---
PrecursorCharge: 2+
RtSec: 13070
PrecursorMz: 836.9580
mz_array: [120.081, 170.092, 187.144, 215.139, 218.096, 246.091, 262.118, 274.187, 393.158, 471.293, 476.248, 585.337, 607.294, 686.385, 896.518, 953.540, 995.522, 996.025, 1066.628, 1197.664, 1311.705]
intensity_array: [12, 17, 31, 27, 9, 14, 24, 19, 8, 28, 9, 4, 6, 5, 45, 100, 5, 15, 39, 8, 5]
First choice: TLFNMLGPLTNPAGVK (prob. 0.99)
Precursor mass error: -0.2 ppm | Intensity explained: 87% | Cleavages seen: 9 of 15 | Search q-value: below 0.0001 | Protein: Anthranilate phosphoribosyltransferase (trpD, Q88QR7) | Protein positions: 175-190 | Species: Pseudomonas putida | Order not shown by the fragments: T1-L2, P8-L9, P12-K16
Peak assignments:
imm. F 120.08
a2 187.14
b2 215.14
internal-NM-CO 218.10
internal-NM 246.09
internal-FN 262.12
internal-FNM 393.16
y5 471.29
b4 476.25
y6 585.34
b5 607.29
y7 686.39
y9 896.52
y10 953.54
y11 1066.63
y12 1197.66
y13 1311.71

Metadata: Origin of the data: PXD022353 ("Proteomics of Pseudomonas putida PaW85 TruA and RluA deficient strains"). Biological source: Pseudomonas putida KT2440. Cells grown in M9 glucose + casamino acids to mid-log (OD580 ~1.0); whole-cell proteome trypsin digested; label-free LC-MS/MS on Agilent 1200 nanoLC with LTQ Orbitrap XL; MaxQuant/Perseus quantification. Sample conditions: strain: PaW85 (KT2440 isogenic); material: whole cells; genotype: wild type; medium: M9 glucose + casamino acids; time: mid-log phase. Digested with trypsin. Analysis was carried out on LTQ Orbitrap XL.